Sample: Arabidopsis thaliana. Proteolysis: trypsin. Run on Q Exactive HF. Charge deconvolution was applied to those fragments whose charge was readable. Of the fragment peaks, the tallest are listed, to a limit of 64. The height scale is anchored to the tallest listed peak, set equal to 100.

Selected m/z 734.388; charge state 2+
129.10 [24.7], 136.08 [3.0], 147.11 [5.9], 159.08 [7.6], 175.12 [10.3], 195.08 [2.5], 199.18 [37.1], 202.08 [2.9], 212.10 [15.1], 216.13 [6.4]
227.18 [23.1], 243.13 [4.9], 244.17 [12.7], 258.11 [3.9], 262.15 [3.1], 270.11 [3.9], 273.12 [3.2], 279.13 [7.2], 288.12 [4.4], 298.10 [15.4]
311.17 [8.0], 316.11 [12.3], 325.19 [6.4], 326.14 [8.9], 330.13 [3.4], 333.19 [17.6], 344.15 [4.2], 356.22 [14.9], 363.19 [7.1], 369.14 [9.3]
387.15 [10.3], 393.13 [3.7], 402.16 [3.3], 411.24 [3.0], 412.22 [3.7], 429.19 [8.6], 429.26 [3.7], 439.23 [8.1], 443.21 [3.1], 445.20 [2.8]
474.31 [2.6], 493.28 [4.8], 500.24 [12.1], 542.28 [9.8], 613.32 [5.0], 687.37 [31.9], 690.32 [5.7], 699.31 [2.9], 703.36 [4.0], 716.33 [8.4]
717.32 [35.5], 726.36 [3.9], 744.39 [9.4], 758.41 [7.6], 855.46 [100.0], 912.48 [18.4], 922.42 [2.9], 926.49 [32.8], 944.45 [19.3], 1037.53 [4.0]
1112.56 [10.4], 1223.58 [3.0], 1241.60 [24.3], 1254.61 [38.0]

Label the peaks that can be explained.
| m/z | ion |
|---|---|
| 147.11 | y(1) +K |
| 363.19 | y(3) +SE |
| 687.37 | y(6) +PNI |
| 758.41 | y(7) +A |
| 855.46 | y(8) +P |
| 926.49 | y(9) +A |
| 1112.56 | y(10) +E[Carbamidomethyl] |
| 1241.60 | y(11) +E |
| 227.18 | b(2) +II |
| 356.22 | b(3) +E |
| 542.28 | b(4) +E[Carbamidomethyl] |
| 613.32 | b(5) +A |
| 129.10 | y(1)-H2O |
| 1223.58 | y(11)-H2O |
| 199.18 | a(2) |
| 212.10 | int PN |
| 243.13 | int IE |
| 258.11 | int E[Carbamidomethyl]A |
| 288.12 | int EE[Carbamidomethyl]-CO |
| 298.10 | int EE[Carbamidomethyl]-H2O |
| 316.11 | int EE[Carbamidomethyl] |
| 325.19 | int PNI |
| 369.14 | int EE[Carbamidomethyl]A-H2O |
| 387.15 | int EE[Carbamidomethyl]A |
| 412.22 | int PNIS |
| 493.28 | int PAPNI |
| 500.24 | int IEE[Carbamidomethyl]A |

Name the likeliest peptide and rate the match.
IIEE[Carbamidomethyl]APAPNISEK (90%)

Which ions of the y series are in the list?
y1, y3, y6, y7, y8, y9, y10 and y11.

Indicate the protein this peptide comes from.
Methylcrotonoyl-CoA carboxylase subunit alpha, mitochondrial (MCCA, Q42523), residues 274 to 286; the same sequence is also encoded elsewhere (other genes: 2).

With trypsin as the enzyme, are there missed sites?
None present.